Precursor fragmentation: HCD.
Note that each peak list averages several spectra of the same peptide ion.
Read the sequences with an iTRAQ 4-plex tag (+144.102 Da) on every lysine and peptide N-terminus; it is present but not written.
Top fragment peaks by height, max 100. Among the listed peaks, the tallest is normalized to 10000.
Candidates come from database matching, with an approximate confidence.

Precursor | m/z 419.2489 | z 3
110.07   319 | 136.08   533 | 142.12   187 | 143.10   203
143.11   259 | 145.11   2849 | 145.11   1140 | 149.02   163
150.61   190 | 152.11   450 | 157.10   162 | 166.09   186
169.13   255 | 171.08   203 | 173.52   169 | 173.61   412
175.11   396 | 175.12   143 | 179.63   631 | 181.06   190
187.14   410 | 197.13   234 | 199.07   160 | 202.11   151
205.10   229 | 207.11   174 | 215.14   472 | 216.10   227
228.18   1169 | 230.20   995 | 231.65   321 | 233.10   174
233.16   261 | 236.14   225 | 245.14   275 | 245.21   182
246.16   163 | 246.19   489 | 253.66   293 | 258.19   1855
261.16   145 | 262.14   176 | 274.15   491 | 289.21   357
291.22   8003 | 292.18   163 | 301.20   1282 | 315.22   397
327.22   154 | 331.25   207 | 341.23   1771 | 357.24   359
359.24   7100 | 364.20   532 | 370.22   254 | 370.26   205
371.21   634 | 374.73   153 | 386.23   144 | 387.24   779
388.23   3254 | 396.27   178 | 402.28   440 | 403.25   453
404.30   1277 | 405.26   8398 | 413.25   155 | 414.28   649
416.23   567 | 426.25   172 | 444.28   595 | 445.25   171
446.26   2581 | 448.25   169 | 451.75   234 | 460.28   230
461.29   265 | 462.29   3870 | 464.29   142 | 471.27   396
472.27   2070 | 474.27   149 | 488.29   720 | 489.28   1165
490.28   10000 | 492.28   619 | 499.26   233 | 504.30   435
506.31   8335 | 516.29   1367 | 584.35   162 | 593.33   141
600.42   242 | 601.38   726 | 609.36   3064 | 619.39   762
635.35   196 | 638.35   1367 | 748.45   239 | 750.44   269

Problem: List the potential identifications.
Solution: ITMFLTNK [99%]

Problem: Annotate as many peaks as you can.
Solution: 291.22 is y1, 405.26 is y2, 506.31 is y3, 253.66 is y3++, 619.39 is y4, 258.19 is b1, 359.24 is b2, 490.28 is b3, 750.44 is b5, 388.23 is y2-NH3, 488.29 is y3-H2O, 489.28 is y3-NH3, 245.14 is y3-NH3++, 601.38 is y4-H2O, 748.45 is y5-H2O, 374.73 is y5-H2O++, 341.23 is b2-H2O, 472.27 is b3-H2O, 230.20 is a1, 331.25 is a2, 462.29 is a3, 413.25 is prec-H2O+++, 187.14 is internal LT-CO, 197.13 is internal LT-H2O, 205.10 is internal TM-CO, 215.14 is internal LT, 216.10 is internal TN, 233.10 is internal TM, 233.16 is internal FL-CO, 261.16 is internal FL, 145.11 is tag ion

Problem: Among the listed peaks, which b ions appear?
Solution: b1, b2, b3 and b5.

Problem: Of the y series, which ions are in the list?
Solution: y1, y2, y3 and y4.